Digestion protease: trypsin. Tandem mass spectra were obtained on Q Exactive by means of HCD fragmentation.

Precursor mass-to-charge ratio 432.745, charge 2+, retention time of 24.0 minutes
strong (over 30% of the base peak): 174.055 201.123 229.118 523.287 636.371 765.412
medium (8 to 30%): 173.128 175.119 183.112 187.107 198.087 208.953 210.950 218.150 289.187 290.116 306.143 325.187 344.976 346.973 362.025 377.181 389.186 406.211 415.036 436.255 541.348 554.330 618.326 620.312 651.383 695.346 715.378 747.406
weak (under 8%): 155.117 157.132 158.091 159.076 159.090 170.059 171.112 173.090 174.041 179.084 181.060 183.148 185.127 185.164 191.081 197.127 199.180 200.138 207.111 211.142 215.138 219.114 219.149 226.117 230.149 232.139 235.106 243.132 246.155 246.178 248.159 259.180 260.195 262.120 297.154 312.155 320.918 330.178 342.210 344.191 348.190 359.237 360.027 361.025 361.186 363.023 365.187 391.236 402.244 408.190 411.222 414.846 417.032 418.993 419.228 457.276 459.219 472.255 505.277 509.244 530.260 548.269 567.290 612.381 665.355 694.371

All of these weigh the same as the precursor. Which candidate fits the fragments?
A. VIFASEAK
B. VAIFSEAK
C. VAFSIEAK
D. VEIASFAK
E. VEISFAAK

Option E. Per candidate, the matched b and y ions number 2 for A, 4 for B, 4 for C, 5 for D and 7 for E.

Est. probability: 99%
Annotated peaks: {"a2": 201.123, "y6": 636.371, "b2": 229.118, "y7": 765.412, "y5": 523.287, "y2": 218.150, "y3": 289.187, "y4": 436.255, "SFA internal": 306.143, "SFAA internal": 377.181, "y7-18": 747.406, "y4-17": 419.228, "ISF-18 internal": 330.178, "FA internal": 219.114, "EI-28 internal": 215.138, "y2-18": 200.138, "b4-18": 411.222, "EI internal": 243.132, "SF internal": 235.106, "ISF internal": 348.190, "SF-28 internal": 207.111, "y5-18": 505.277}